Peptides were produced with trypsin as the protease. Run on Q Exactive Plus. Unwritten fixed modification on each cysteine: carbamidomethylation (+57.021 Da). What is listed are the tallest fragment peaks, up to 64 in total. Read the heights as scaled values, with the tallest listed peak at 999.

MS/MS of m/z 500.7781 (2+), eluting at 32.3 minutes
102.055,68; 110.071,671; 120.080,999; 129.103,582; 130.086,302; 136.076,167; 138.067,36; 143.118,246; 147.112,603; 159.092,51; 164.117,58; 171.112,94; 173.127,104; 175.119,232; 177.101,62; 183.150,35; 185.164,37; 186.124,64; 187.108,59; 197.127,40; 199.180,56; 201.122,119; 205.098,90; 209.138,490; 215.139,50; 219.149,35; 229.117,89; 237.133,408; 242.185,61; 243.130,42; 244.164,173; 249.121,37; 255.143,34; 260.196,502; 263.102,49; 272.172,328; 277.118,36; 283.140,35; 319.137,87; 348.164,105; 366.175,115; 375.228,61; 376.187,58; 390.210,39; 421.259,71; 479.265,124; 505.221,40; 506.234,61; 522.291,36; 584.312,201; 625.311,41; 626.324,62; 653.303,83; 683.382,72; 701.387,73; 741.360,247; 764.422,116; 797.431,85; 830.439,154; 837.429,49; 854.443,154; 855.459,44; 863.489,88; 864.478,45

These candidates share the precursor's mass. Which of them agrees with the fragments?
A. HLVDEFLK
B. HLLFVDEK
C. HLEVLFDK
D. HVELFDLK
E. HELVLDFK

D fits best. Matched b and y ion counts: 5 for A, 3 for B, 5 for C, 12 for D and 5 for E.

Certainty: 0.99
Peaks accounted for:
147.112: y1
260.196: y2
375.228: y3
522.291: y4
764.422: y6
863.489: y7
237.133: b2
366.175: b3
479.265: b4
626.324: b5
741.360: b6
854.443: b7
129.103: y1-H2O
130.086: y1-NH3
242.185: y2-H2O
348.164: b3-H2O
209.138: a2
201.122: VE-CO internal
229.117: VE internal
263.102: FD internal
376.187: LFD internal
102.055: immonium E
110.071: immonium H
120.080: immonium F